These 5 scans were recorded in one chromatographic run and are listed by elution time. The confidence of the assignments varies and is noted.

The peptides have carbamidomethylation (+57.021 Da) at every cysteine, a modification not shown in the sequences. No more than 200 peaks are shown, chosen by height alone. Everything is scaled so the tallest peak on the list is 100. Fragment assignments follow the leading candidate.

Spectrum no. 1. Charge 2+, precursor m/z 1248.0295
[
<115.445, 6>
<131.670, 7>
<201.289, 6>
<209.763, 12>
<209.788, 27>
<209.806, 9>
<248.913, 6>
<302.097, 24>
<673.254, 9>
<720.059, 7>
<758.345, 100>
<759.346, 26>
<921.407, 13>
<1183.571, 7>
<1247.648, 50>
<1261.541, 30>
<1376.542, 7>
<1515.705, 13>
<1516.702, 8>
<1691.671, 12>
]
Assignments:
b6-NH3: 673.254
y7: 758.345
y7 iso1: 759.346
y8: 921.407
y11: 1261.541
y15: 1691.671
What it could be:
1. GQEFNNLAEDDPENYPGGENER as its M+1 isotope, 0.60

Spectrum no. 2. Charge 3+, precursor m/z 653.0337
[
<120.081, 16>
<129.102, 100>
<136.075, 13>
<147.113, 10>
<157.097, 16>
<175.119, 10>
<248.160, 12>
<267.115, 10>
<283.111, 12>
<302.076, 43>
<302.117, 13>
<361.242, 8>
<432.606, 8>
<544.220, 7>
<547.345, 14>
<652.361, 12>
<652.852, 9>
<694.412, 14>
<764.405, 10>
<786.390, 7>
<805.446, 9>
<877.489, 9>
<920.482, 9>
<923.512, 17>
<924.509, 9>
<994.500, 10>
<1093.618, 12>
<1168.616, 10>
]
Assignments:
imm F: 120.081
a2: 129.102
y1: 147.113
b2: 157.097
y2: 248.160
y3: 361.242
y5: 547.345
y6: 694.412
b8: 764.405
y7-NH3: 805.446
b10: 920.482
y8: 923.512
y8 iso1: 924.509
y10: 1093.618
What it could be:
1. GVTGIAHQVGLTQFSVLTK as its M+1 isotope, 0.99
From protein: Aspartokinase (BSQ49_07525, A0A3S6QPS7)

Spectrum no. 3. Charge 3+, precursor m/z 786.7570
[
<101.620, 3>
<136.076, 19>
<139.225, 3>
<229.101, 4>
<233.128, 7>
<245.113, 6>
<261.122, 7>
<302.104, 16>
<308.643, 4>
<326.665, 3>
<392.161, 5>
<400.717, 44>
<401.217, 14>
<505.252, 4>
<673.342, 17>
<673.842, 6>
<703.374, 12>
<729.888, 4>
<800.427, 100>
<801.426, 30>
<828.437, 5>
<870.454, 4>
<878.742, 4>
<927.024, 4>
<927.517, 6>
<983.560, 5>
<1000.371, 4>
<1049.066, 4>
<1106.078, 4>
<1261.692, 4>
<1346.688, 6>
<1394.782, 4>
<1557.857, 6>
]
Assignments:
imm Y: 136.076
PM internal: 229.101
a2: 233.128
b2: 261.122
b3: 392.161
y8^2: 400.717
y8^2 iso1: 401.217
b4: 505.252
b11^2: 673.342
b11^2 iso1: 673.842
y7: 703.374
b12^2: 729.888
y8: 800.427
y8 iso1: 801.426
b7-H2O: 828.437
y16^2: 870.454
y17^2: 927.024
y18^2: 983.560
y19^2: 1049.066
b13: 1557.857
What it could be:
1. YPMLLIDRVDELVPGESAIAR as its M+1 isotope, 0.90
From protein: 3-hydroxyacyl-[acyl-carrier-protein] dehydratase FabZ (fabZ, A0A3S6QN59)

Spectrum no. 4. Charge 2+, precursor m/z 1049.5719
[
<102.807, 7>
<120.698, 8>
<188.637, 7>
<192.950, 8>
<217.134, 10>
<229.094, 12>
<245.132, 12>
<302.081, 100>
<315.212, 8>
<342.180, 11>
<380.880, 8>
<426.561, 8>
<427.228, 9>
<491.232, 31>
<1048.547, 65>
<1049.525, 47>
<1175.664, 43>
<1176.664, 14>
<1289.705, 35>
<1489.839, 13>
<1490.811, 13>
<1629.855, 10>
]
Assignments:
a2: 217.134
b2: 245.132
b4-H2O: 491.232
y10: 1175.664
y10 iso1: 1176.664
y11: 1289.705
y13: 1489.839
What it could be:
1. MIYTVTVNPSIDYIVQLK as its M+1 isotope, 0.60

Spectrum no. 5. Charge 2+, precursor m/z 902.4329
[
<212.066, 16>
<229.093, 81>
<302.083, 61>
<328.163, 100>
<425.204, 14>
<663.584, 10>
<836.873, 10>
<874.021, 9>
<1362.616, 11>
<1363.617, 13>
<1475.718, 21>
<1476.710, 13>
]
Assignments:
b2-NH3: 212.066
b2: 229.093
b3: 328.163
y3: 425.204
y11: 1362.616
y11 iso1: 1363.617
y12: 1475.718
y12 iso1: 1476.710
What it could be:
1. NNVLTEFFNEGIYDK as its M+1 isotope, 0.90
From protein: Threonine synthase (BSQ49_00340, A0A3S6QLX5)

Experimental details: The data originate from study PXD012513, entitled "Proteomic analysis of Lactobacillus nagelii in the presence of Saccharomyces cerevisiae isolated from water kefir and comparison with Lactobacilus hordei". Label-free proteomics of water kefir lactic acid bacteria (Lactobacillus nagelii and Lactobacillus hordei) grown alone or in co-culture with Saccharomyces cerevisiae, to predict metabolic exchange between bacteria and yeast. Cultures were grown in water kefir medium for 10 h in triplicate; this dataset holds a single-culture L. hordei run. Protein cleavage by trypsin. The spectra come from Q Exactive HF, and fragmentation was by HCD.